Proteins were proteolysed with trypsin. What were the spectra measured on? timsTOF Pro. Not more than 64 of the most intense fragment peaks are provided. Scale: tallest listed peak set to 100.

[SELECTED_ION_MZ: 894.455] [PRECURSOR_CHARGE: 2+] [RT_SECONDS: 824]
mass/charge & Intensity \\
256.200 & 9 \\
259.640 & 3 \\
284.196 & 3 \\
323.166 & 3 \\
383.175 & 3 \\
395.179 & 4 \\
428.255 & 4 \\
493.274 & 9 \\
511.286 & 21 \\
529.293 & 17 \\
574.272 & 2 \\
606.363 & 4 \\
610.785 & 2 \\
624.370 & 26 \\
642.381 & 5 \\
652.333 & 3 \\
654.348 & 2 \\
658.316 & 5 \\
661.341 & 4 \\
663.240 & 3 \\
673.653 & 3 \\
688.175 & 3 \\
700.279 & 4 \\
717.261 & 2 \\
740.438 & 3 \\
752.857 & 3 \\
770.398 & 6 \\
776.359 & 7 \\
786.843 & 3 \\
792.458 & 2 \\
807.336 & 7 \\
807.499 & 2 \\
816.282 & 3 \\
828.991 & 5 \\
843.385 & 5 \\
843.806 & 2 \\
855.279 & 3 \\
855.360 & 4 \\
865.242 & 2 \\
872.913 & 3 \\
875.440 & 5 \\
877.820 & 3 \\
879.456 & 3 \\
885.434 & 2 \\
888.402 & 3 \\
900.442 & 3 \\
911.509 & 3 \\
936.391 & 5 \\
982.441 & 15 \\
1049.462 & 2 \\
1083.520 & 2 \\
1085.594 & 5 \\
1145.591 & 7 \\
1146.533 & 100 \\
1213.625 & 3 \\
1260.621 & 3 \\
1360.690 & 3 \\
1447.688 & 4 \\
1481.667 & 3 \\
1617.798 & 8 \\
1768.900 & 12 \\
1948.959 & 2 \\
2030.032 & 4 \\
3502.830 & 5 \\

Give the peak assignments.
y6 (776.359), y7 (936.391), y9 (1146.533), y11 (1360.690), y12 (1447.688), y13^2+ (752.857), y14 (1617.798), b2 (284.196), b4 (428.255), b5 (529.293), b6 (642.381), b5-H2O (511.286), b6-H2O (624.370), a2 (256.200)

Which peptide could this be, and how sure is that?
[+57.0215]-LLGSTIPLC[+57.0215]SAQWER (prob. 0.90)